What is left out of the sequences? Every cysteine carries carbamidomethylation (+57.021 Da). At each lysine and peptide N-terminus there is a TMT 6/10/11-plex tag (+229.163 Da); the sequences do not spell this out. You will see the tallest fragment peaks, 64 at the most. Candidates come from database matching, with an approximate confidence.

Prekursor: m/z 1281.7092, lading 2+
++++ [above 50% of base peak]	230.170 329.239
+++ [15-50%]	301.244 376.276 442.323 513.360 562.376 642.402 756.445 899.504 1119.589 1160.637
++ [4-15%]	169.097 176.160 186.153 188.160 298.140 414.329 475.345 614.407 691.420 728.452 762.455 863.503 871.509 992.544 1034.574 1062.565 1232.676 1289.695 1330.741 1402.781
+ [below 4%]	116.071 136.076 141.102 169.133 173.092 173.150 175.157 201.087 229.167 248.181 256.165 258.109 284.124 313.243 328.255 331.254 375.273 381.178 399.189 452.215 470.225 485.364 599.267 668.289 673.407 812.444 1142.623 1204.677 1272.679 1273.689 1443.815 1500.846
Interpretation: VLAENE(+14.02)YGIGLPAETAESVK, 0.90
PTMs: methylation on E6; Chemical formula: C109[13C]8H190N24[15N]2O37; Cleavages seen: 18 of 19; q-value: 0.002; Taxon: Mus musculus; Measured neutral mass: 2561.404 Da; Stretches of unproven order: P12-A13
Interpreted peaks: {"imm. Y": 136.076, "PA-CO internal": 141.102, "PA internal": 169.097, "TA internal": 173.092, "AE internal": 201.087, "tag ion": 230.170, "NE(+14.02) internal": 258.109, "PAE internal": 298.140, "a1": 301.244, "b1": 329.239, "y1": 376.276, "PAET internal": 399.189, "a2": 414.329, "b2": 442.323, "PAETA internal": 470.225, "y2": 475.345, "a3": 485.364, "b3": 513.360, "y3": 562.376, "PAETAE internal": 599.267, "a4": 614.407, "b4": 642.402, "y4-H2O": 673.407, "y4": 691.420, "a5": 728.452, "b5": 756.445, "y5": 762.455, "y6": 863.503, "a6": 871.509, "b6": 899.504, "y7": 992.544, "a7": 1034.574, "b7": 1062.565, "b8": 1119.589, "y9-H2O": 1142.623, "y9": 1160.637, "a9": 1204.677, "b9": 1232.676, "b10": 1289.695, "y11": 1330.741, "b11": 1402.781, "y12": 1443.815, "y13": 1500.846}

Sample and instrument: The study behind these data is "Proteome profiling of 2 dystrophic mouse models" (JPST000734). The sample was taken from Mus musculus. The sample: strain: C57BL/6 background; material: tibialis anterior muscle; health: mixed: healthy and Duchenne muscular dystrophy models; time: 16 weeks of age; multiplexed genotypes: wild type, mdx, mdx52 (3 mice each); fraction: IEF fraction 35. The protease here was trypsin. Acquisition details: instrument Q Exactive, fragmentation HCD.